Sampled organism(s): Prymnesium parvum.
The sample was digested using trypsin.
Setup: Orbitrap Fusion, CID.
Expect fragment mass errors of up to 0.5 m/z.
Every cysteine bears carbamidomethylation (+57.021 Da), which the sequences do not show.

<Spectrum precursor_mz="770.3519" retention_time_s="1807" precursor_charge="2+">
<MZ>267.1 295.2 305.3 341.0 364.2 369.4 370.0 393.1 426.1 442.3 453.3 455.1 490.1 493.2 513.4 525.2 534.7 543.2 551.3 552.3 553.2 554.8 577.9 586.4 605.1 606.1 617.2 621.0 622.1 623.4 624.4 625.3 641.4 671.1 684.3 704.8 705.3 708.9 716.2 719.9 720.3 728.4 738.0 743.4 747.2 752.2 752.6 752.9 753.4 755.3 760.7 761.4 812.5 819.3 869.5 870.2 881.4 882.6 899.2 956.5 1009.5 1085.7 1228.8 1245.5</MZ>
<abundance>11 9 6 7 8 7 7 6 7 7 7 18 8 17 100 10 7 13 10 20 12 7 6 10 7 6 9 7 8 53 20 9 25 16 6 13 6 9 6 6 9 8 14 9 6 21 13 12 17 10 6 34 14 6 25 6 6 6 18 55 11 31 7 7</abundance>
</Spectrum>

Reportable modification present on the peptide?
No reportable modification.

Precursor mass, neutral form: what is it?
1538.689 Da, where the mass equals 2 times (m/z − 1.00728).

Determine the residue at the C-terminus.
R, that is, arginine.

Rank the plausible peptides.
MYCESGGNKPQLR - very strong

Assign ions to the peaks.
513.4 -> y4, 641.4 -> y5, 755.3 -> y6, 812.5 -> y7, 869.5 -> y8, 956.5 -> y9, 1085.7 -> y10, 543.2 -> y10++, 1245.5 -> y11, 704.8 -> y12++, 295.2 -> b2, 455.1 -> b3, 671.1 -> b5, 899.2 -> b8, 881.4 -> b8-H2O, 1009.5 -> b9-H2O, 267.1 -> a2, 623.4 -> y5-H2O or y11++, 761.4 -> prec-H2O++